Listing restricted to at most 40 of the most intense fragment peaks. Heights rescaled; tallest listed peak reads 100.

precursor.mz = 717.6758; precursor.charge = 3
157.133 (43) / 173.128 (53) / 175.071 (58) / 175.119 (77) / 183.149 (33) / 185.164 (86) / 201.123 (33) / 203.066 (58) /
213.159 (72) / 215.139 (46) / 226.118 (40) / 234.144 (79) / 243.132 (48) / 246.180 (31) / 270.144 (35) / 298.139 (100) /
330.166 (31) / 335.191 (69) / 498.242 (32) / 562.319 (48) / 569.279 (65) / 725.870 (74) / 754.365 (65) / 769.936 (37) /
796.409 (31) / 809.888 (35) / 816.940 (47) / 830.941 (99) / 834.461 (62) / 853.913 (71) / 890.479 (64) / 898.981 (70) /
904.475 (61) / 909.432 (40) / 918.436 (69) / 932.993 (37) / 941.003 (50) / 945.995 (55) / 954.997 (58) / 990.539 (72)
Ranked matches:
#1 DSIEAQGAFDRHFDNLTSK [0.90]
Molecular formula: C92H139N27O33
Monoisotopic mass: 2150.0029 Da
Cleavages seen: 7 of 18
Measured neutral mass: 2150.006 Da
Order not fixed by the main ion series: D1-S2, A5-Q6, G7-D14, N15-L16, S18-K19
Fragment ions: 175.07 -> a2; 203.07 -> b2; 234.14 -> y2; 298.14 -> b3-H2O; 330.17 -> int. SIE; 335.19 -> y3; 562.32 -> y5; 754.37 -> y13^2; 809.89 -> y14-NH3^2; 853.91 -> y15^2; 909.43 -> y16-H2O^2; 918.44 -> y16^2

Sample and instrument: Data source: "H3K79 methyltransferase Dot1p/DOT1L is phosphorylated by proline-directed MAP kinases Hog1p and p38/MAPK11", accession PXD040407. Sample source (organism): Saccharomyces cerevisiae. The study maps sites on the H3K79 methyltransferase Dot1p that are phosphorylated by the MAP kinase Hog1p, using in vitro kinase assays with dead-kinase controls (Hog1p-K52R, Hog1p-D144A) to rule out co-purified kinases. This entry holds one run: Dot1p purified from a yeast hog1 slt2 double-knockout strain. Peptides analysed by nano-LC-MS/MS with HCD on an Orbitrap (Q Exactive). Sample conditions: material: purified Dot1p protein (gel band). Proteins were subjected to digestion with trypsin. Instrument of acquisition: Q Exactive HF.